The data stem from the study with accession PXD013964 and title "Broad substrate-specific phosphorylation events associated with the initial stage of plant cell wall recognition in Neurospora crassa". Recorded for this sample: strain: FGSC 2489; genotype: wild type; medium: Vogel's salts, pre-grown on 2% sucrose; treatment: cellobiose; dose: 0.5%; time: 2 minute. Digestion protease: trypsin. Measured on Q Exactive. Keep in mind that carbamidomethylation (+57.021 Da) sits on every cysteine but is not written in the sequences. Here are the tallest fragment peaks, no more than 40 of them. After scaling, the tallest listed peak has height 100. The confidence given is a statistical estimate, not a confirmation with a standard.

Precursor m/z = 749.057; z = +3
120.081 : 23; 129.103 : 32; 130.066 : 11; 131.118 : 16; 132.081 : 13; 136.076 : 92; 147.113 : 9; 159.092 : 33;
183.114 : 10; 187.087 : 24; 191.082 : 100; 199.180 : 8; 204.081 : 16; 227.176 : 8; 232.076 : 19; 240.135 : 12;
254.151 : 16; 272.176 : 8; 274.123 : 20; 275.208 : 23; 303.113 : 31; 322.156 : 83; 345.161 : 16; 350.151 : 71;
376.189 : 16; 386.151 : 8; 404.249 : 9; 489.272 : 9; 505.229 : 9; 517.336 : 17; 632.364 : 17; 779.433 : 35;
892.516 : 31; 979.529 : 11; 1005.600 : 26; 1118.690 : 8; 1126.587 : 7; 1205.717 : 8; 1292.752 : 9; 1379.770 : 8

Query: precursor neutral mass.
Applying (m/z − 1.00728) × 3 yields 2244.149 Da.

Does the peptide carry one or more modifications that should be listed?
Negative.

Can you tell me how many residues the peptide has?
Peptide length = 19 residues.

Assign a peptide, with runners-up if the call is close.
YWLCAATSSSIIIFDLEKK - very high, 99%

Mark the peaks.
136.076 -> Imm-Y, 322.156 -> a2, 350.151 -> b2, 779.433 -> y6, 159.092 -> Imm-W, 129.103 -> y1-H2O, 303.113 -> int. CAA, 892.516 -> y7, 1005.600 -> y8, 275.208 -> y2, 120.081 -> Imm-F, 274.123 -> int. LC, 232.076 -> int. CA, 517.336 -> y4, 632.364 -> y5, 204.081 -> int. CA-CO, 345.161 -> int. LCA, 376.189 -> int. IFD, 147.113 -> y1, 505.229 -> int. FDLE, 1292.752 -> y11, 489.272 -> int. IIFD, 404.249 -> y3, 1205.717 -> y10, 227.176 -> int. II, 1379.770 -> y12, 199.180 -> int. II-CO, 1118.690 -> y9

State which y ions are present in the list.
y1, y2, y3, y4, y5, y6, y7, y8, y9, y10, y11 and y12.

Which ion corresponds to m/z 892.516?
The ion y7 accounts for m/z 892.516: the last 7 residues (IFDLEKK), charge 1+.

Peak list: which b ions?
b2.